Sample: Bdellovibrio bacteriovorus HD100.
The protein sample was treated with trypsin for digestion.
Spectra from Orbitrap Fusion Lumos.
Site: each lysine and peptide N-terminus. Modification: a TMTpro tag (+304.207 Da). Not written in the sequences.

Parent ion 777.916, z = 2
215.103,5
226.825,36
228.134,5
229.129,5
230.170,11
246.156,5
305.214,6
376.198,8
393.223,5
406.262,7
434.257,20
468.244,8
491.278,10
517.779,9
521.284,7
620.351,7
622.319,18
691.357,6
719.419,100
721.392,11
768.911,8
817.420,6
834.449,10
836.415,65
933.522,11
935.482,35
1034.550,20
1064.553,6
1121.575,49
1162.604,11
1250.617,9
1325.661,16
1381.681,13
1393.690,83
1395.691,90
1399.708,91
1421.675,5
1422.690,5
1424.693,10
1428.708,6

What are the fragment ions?
y(2)+ +AR = 246.156 | y(3)+ +F = 393.223 | y(4)+ +Q = 521.284 | y(5)+ +V = 620.351 | y(6)+ +V = 719.419 | y(7)+ +D = 834.449 | y(8)+ +V = 933.522 | y(9)+ +M = 1064.553 | y(10)+ +G = 1121.575 | b(1)+ +E = 434.257 | b(2)+ +G = 491.278 | b(3)+ +M = 622.319 | b(4)+ +V = 721.392 | b(5)+ +D = 836.415 | b(6)+ +V = 935.482 | b(7)+ +V = 1034.550 | b(8)+ +Q = 1162.604 | y(2)-NH3+ = 229.129 | y(3)-NH3+ = 376.198 | y(7)-NH3+ = 817.420 | a(1)+ = 406.262 | prec-H2O++ = 768.911 | internal VD = 215.103 | internal VQ = 228.134 | tag ion = 305.214

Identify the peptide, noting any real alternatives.
EGMVDVVQFAR - confident

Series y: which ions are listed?
y2, y3, y4, y5, y6, y7, y8, y9 and y10.

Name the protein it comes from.
Acriflavin resistance protein (acrF, Q6MPG6), residues 267 to 277.